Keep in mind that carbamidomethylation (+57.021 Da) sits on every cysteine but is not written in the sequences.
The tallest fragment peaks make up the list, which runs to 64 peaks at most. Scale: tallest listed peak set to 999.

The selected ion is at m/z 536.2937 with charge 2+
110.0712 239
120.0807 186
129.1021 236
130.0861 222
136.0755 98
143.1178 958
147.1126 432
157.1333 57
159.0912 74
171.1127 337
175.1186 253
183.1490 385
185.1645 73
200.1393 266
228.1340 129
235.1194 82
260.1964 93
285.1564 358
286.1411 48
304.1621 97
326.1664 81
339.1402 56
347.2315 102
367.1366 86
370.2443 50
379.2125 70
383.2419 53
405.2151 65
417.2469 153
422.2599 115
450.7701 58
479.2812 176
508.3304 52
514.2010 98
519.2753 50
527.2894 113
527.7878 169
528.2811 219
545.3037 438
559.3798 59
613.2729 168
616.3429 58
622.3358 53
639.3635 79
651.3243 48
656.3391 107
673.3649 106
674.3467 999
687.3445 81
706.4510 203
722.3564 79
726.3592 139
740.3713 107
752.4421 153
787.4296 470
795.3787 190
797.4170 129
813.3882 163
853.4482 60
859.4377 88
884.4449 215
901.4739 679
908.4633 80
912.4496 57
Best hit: GLNLEQLER
Certainty: 0.99
Not ruled out: none
Modifications: none; Precursor mass error: +0.8 ppm; Intensity explained: 50%; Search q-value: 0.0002; Order not shown by the fragments: G1-L2
Marked peaks:
674.35,y5
143.12,a2
901.47,y7
787.43,y6
545.30,y4
285.16,b3
171.11,b2
200.14,internal-LN-CO
175.12,y1
528.28,y4-NH3
884.44,y7-NH3
417.25,y3
228.13,internal-LN
656.34,y5-H2O
304.16,y2

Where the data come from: Taxonomy: Scophthalmus maximus. Sample conditions: material: liver lipid droplets; time: 48 hours post-injection; treatment: PBS injection (control). Proteolysis: trypsin. Spectra from Q Exactive HF, fragmentation method HCD.